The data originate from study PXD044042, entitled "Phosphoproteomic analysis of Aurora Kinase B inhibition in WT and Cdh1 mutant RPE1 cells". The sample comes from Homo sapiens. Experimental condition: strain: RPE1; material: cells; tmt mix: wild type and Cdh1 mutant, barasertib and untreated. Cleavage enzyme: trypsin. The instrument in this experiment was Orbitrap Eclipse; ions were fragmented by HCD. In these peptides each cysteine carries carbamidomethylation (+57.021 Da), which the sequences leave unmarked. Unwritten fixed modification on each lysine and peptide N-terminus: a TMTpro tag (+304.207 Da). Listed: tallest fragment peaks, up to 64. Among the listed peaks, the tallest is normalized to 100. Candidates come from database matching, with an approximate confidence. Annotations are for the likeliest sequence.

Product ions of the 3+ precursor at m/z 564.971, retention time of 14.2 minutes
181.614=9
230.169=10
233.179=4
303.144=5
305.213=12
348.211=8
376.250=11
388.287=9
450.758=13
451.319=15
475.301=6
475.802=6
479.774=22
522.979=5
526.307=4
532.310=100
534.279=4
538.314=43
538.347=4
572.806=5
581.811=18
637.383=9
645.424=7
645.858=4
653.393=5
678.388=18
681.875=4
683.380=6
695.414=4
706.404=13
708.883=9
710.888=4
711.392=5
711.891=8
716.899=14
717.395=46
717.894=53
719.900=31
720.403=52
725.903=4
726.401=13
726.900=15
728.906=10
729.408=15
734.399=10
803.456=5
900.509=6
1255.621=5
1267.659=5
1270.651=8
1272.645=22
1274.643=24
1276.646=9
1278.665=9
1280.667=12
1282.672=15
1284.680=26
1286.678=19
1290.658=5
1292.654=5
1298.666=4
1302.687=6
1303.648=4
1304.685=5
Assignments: 451.32 y1, 637.38 y3, 376.25 b1, 695.41 b3, 348.21 b3^2+, 706.40 y4-H3PO4, 803.46 y5-H3PO4, 900.51 y6-H3PO4, 450.76 y6-H3PO4^2+, 678.39 b3-NH3, 479.77 b6-H3PO4^2+, 572.81 b8-H3PO4^2+, 532.31 precursor-H3PO4^3+, 305.21 tag ion
Match: AYRPPS[Phospho]GEK (confidence 0.99)
Modified residues: phosphorylation on S6 | Monoisotopic mass: 1691.8893 Da | Matched intensity: 28% | From protein: NK-tumor recognition protein (NKTR, P30414) | Protein positions: 374-382 | Observed mass: 1691.891 Da | Residues whose order the peaks leave open: Y2-R3, P4-S6, G7-E8